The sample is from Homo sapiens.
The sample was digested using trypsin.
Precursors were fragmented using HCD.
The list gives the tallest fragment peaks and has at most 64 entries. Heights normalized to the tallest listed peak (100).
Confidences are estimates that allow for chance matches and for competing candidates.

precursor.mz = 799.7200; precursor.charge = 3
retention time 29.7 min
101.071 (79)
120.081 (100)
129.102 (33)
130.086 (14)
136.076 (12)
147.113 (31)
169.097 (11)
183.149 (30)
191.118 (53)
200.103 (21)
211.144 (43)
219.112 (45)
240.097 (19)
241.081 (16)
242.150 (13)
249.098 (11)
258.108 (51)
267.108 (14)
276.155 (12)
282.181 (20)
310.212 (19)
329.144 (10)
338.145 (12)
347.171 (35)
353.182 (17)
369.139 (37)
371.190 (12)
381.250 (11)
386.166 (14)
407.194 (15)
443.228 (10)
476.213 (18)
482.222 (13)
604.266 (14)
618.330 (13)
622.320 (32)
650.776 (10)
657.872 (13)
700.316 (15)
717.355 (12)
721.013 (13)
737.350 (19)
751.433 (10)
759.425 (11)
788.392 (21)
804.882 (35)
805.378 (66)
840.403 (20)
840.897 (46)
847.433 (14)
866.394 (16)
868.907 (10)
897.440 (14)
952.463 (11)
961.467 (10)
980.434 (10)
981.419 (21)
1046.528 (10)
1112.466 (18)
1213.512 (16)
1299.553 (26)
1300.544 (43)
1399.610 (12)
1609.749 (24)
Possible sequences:
- FAQEQIAPLVSTMDEN[Deamidated]SKMEK | 90%
Calculated mass: 2396.1240 Da
Intensity explained: 79%
Protein: Short/branched chain specific acyl-CoA dehydrogenase, mitochondrial (ACADSB, P45954)
Location: 71-91
Organism: Homo sapiens
Measured neutral mass: 2396.138 Da
Peak assignments: y1 at 147.113, y2 at 276.155, y3 at 407.194, y5 at 622.320, y6 at 737.350, y7 at 866.394, y8 at 981.419, y9 at 1112.466, y10 at 1213.512, y11 at 1300.544, y11++ at 650.776, y12 at 1399.610, y12++ at 700.316, y14 at 1609.749, y14++ at 805.378, y15++ at 840.897, y16++ at 897.440, y17++ at 961.467, b2 at 219.112, b3 at 347.171, b4 at 476.213, b5 at 604.266, b6 at 717.355, b7 at 788.392, y1-H2O at 129.102, y1-NH3 at 130.086, y17-H2O++ at 952.463, a2 at 191.118, AP internal at 169.097, PL-CO internal at 183.149, AQ internal at 200.103, PL internal at 211.144, QE-H2O internal at 240.097, QI internal at 242.150, QE internal at 258.108, IAP internal at 282.181, PLV internal at 310.212, AQE internal at 329.144, EQI-H2O internal at 353.182, EQI internal at 371.190, APLV internal at 381.250, QEQ internal at 386.166, imm Q at 101.071, imm F at 120.081